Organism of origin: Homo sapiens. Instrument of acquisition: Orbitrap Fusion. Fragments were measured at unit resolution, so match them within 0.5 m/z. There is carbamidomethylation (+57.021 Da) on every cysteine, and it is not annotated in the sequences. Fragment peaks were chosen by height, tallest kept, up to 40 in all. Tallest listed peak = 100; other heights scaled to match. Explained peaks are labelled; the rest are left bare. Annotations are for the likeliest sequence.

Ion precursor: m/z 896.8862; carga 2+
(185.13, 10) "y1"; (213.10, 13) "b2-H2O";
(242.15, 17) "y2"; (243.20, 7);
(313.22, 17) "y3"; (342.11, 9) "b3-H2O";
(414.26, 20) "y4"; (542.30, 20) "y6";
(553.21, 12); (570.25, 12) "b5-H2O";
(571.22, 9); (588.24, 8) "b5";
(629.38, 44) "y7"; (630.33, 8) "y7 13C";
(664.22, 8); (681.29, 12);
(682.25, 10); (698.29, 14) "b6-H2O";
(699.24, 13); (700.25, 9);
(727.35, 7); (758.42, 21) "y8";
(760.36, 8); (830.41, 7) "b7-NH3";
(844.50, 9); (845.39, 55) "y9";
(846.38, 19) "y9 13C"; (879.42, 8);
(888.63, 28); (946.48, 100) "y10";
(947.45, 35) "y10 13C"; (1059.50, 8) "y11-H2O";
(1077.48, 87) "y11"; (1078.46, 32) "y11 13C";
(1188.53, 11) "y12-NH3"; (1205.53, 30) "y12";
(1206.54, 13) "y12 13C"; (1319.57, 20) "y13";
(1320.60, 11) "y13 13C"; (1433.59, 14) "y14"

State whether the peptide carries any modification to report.
Yes. To be listed: a heavy SILAC label on R17.

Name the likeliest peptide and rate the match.
ETENNQMTSESGATAGR[Label:13C(6)15N(4)]
Confidence: 99%

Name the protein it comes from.
E3 ubiquitin-protein ligase Praja-2 (PJA2, O43164), residues 388 to 404.